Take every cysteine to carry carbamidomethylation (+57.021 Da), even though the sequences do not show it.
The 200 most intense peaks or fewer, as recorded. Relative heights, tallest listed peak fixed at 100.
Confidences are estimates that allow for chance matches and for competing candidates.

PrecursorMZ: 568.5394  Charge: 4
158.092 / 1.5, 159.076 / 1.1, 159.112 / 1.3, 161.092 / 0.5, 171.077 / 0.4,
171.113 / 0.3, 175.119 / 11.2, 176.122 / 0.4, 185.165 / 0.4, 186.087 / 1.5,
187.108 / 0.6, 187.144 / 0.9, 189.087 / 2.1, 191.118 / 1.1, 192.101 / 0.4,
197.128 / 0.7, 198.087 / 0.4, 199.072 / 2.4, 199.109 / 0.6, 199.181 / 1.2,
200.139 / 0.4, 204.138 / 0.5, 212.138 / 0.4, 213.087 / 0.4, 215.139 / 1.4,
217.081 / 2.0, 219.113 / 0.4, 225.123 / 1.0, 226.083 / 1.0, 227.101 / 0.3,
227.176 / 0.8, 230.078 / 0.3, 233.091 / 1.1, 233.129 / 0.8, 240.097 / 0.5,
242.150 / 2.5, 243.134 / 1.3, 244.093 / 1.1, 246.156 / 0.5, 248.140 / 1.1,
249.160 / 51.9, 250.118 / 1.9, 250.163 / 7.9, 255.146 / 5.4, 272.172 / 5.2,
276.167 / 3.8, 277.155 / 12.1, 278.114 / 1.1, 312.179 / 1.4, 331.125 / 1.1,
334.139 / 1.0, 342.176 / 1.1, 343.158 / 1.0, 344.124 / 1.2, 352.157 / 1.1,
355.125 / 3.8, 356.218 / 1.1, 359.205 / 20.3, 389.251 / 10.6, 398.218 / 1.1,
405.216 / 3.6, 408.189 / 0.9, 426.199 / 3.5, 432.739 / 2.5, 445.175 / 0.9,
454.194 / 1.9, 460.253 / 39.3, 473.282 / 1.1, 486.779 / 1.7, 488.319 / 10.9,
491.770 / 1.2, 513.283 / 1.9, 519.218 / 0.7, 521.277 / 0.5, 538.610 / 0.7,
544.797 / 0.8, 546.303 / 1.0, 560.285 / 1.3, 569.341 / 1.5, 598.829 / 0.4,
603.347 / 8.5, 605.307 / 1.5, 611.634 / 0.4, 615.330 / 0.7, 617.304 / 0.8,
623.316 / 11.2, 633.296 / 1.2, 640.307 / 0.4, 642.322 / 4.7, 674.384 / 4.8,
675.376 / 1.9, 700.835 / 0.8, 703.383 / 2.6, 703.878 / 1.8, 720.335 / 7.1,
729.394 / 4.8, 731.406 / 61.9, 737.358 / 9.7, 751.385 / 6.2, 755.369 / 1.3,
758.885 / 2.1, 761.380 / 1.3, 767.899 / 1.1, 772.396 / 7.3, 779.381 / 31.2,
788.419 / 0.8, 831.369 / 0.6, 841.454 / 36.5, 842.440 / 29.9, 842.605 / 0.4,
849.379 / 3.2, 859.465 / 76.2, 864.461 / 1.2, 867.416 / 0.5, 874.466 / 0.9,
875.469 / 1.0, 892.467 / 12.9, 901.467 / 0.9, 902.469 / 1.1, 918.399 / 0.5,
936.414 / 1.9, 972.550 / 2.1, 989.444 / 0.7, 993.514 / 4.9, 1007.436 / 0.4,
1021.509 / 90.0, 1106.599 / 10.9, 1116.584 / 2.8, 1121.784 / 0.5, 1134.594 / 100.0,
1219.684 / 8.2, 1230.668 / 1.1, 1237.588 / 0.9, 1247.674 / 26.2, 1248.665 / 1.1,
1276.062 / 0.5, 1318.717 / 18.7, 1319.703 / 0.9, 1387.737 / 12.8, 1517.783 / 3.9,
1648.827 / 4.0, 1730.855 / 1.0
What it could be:
1. VRQEEHIELIASENYTSPR (firm)
Elemental formula: C97H155N29O34 | Error: -0.3 ppm | Precursor neutral mass: 2270.128 Da
Peaks accounted for:
mz,ion
158.09,y1-NH3
159.08,int AS
161.09,int TS-CO
171.08,int TS-H2O
175.12,y1
176.12,y1 M+1
189.09,int TS
199.07,int SE-H2O
199.18,int LI-CO
215.14,int IE-CO
217.08,int SE
225.12,int IE-H2O
226.08,int EN-H2O
227.18,int LI
243.13,int IE
244.09,int EN
248.14,b4-H2O^2
250.12,int NY-CO
255.15,y2-NH3
272.17,y2
278.11,int NY
331.13,int SEN
342.18,y3-NH3
356.22,int IEL
359.21,y3
460.25,y4
513.28,b4
605.31,y5-H2O
623.32,y5
642.32,b5
703.38,b12^2
703.88,b12^2 M+1
720.34,y6-NH3
737.36,y6
751.39,a6
767.90,b13^2
779.38,b6
849.38,y7-NH3
892.47,b7
936.41,y8-NH3
993.51,a8
1007.44,y9-NH3
1021.51,b8
1106.60,a9
1116.58,b9-H2O
1134.59,b9
1219.68,a10
1247.67,b10
1318.72,b11
1387.74,b12-H2O
1648.83,b14

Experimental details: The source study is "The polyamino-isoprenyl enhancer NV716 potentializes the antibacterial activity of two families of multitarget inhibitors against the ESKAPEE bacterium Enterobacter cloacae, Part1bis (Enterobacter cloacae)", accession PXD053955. The analysed material came from Enterobacter cloacae. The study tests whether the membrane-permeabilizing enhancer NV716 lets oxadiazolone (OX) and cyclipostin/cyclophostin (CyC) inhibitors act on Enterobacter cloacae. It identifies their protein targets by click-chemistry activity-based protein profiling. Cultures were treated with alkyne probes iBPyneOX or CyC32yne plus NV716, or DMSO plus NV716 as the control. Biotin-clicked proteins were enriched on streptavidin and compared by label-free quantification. enzyme=trypsin. Tandem mass spectra were obtained on Q Exactive Plus. Where isotope peaks gave a fragment's charge, it was converted to its singly charged m/z.